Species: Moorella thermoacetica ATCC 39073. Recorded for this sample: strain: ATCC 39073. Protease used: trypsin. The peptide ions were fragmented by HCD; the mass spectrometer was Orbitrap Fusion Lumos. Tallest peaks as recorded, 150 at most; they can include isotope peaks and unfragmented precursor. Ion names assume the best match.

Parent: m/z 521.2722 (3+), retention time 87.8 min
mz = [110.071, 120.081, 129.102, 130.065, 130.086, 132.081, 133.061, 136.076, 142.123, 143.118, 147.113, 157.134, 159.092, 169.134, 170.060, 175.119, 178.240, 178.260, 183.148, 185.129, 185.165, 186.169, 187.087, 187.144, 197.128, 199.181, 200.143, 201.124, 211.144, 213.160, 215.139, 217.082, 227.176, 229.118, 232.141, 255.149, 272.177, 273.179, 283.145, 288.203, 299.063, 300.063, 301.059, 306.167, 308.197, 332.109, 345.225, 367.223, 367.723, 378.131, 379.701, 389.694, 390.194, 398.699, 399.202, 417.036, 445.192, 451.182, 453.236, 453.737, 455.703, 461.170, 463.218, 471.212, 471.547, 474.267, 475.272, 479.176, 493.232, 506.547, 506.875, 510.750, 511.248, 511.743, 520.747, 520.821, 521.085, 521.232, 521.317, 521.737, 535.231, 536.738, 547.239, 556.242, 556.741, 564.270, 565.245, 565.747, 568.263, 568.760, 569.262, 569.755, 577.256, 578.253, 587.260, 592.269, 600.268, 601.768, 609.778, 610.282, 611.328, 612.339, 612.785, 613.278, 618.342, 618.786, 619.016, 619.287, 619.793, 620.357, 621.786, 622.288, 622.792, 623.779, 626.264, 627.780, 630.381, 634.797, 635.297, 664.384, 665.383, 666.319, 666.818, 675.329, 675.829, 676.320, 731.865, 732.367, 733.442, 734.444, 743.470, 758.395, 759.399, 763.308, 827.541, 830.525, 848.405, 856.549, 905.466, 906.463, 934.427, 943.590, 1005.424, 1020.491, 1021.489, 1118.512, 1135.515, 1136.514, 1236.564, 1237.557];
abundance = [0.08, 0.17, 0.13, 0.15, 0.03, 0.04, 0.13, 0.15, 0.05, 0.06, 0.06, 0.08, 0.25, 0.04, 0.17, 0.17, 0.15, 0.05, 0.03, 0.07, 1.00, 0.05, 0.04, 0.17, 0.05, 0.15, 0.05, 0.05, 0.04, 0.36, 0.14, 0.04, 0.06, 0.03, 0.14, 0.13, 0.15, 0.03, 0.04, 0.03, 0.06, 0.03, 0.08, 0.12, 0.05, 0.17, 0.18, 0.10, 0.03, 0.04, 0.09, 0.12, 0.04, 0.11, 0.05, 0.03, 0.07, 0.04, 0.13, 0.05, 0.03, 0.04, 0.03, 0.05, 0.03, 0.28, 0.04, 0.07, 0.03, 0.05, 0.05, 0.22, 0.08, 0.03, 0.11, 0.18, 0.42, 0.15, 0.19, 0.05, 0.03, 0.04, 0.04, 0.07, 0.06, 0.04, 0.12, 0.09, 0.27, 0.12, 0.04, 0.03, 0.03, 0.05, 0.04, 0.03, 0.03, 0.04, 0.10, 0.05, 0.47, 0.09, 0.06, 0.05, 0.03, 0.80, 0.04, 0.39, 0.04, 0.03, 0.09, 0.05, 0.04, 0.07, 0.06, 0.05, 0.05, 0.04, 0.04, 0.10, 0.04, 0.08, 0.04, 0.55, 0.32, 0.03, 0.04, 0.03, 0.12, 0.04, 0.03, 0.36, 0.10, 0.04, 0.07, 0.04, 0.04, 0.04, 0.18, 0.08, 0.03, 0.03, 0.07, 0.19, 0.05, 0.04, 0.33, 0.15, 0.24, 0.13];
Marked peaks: 110.07 (imm H), 120.08 (imm F), 175.12 (y1), 185.17 (a2), 186.17 (a2 M+1), 187.14 (int(IT-CO)), 197.13 (int(IT-H2O)), 199.18 (int(II-CO)), 213.16 (b2), 215.14 (int(IT)), 217.08 (int(TD)), 227.18 (int(II)), 232.14 (y2), 306.17 (y5++), 332.11 (int(TDD)), 345.23 (y3), 378.13 (int(DDF)), 379.70 (y6++), 445.19 (int(ITDD)), 453.24 (y7++), 453.74 (y7++ M+1), 474.27 (y4), 475.27 (y4 M+1), 479.18 (int(TDDF)), 510.75 (y8++), 511.25 (y8++ M+1), 568.26 (y9++), 568.76 (y9++ M+1), 569.26 (y9++ M+2), 609.78 (y10-H2O++), 610.28 (y10-H2O++ M+1), 611.33 (y5), 618.79 (y10++), 619.29 (y10++ M+1), 619.79 (y10++ M+2), 666.32 (y11-H2O++), 666.82 (y11-H2O++ M+1), 675.33 (y11++), 675.83 (y11++ M+1), 731.87 (y12++), 732.37 (y12++ M+1), 758.40 (y6), 759.40 (y6 M+1), 905.47 (y7), 906.46 (y7 M+1), 1020.49 (y8), 1021.49 (y8 M+1), 1135.52 (y9), 1136.51 (y9 M+1), 1236.56 (y10), 1237.56 (y10 M+1)
Peptide: VIITDDFFHEIGR, probability 0.99
Mods: none; Chemical formula: C72H108N18O21; Precursor error: +0.7 ppm; Cleavages seen: 12 of 12; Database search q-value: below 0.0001